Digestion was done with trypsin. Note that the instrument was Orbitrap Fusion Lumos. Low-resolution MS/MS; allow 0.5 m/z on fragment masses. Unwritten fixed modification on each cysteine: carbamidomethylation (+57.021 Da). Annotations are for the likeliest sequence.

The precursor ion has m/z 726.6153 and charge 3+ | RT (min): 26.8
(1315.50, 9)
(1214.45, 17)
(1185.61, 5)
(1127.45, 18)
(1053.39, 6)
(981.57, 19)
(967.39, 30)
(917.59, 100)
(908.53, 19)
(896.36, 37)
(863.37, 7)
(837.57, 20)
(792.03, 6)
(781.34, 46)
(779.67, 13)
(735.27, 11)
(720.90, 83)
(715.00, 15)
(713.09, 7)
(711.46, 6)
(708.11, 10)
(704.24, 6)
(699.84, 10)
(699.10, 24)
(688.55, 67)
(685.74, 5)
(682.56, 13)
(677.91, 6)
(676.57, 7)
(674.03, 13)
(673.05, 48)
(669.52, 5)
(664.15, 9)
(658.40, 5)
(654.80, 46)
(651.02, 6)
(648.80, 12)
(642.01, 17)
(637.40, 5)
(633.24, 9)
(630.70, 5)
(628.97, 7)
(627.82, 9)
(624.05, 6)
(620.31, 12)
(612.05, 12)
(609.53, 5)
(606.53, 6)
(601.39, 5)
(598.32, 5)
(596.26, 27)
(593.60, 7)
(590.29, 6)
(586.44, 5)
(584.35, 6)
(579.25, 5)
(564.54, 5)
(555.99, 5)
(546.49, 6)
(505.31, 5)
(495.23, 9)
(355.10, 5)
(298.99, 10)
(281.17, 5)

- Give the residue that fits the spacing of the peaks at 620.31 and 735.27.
  The gap equals 114.96 and corresponds to aspartate (D), which has a residue mass of 115.03.

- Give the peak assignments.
  495.23  y3
505.31  b4
579.25  y4-NH3
596.26  y4
612.05  y15^3
620.31  b5
633.24  b11-NH3^2 or b11-H2O^2
642.01  b11^2
654.80  y16^3
658.40  y11^2
688.55  y17^3
699.10  b12^2
720.90  p-H2O^3
735.27  b6
779.67  y13^2
781.34  y6
792.03  b14^2
837.57  y14^2
863.37  b7
896.36  y7
908.53  y15-H2O^2
917.59  y15^2
967.39  y8
981.57  y16^2
1127.45  y9
1214.45  y10
1315.50  y11

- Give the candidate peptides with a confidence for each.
  DTKCDDKTSCADGQTCCR
Estimated probability: 99%

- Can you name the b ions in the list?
  b4, b5, b6, b7, b11, b12 and b14.

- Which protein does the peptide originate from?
  Progranulin isoform X1 (GRN, A0A6J0U195), residues 464 to 481.

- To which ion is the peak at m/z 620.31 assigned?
  The peak at m/z 620.31 belongs to b5, i.e. the first 5 residues (DTKCD), charge 1+.